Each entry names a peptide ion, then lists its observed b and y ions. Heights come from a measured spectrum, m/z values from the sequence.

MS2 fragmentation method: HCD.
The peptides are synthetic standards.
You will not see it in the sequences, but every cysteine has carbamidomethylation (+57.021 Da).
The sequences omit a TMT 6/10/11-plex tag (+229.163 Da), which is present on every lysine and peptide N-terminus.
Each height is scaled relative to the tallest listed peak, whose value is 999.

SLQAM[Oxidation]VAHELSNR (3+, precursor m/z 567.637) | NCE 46
    175.119 330 [y1+]
    289.162 60 [y2+]
    317.202 290 [b1+]
    376.194 140 [y3+]
    378.193 110 [y6++]
    413.712 20 [y7++]
    430.286 539 [b2+]
    489.278 410 [y4+]
    558.345 999 [b3+]
    618.321 490 [y5+]
    629.382 969 [b4+]
    755.379 290 [y6+]
    776.417 140 [b5+]
    826.417 210 [y7+]
    875.486 20 [b6+]
    925.485 60 [y8+]
    946.523 10 [b7+]

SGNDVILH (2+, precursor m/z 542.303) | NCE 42
    156.077 719 [y1+]
    269.161 120 [y2+]
    317.202 30 [b1+]
    374.224 20 [b2+]
    488.267 60 [b3+]
    603.294 999 [b4+]
    702.362 410 [b5+]
    815.446 130 [b6+]
    928.530 10 [b7+]

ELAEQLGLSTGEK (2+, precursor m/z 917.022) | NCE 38
    359.213 999 [b1+]
    376.276 607 [y1+]
    472.297 635 [b2+]
    505.318 122 [y2+]
    543.334 500 [b3+]
    562.340 338 [y3+]
    663.387 243 [y4+]
    672.377 607 [b4+]
    750.419 419 [y5+]
    800.435 661 [b5+]
    863.504 122 [y6+]
    913.519 270 [b6+]
    920.525 419 [y7+]
    970.541 257 [b7+]
    1033.609 216 [y8+]
    1083.625 108 [b8+]
    1161.668 95 [y9+]
    1170.657 67 [b9+]
    1290.710 81 [y10+]
    1361.747 67 [y11+]
    1457.769 40 [b12+]
    1474.831 40 [y12+]

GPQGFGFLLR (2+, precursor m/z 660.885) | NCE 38
    175.119 999 [y1+]
    287.192 430 [b1+]
    288.203 100 [y2+]
    401.287 60 [y3+]
    512.303 150 [b3+]
    517.793 60 [y9++]
    548.355 20 [y4+]
    569.324 170 [b4+]
    605.377 80 [y5+]
    716.393 130 [b5+]
    752.445 40 [y6+]
    773.414 430 [b6+]
    809.467 140 [y7+]
    920.483 480 [b7+]
    937.525 40 [y8+]
    1033.567 270 [b8+]
    1034.578 350 [y9+]
    1146.651 140 [b9+]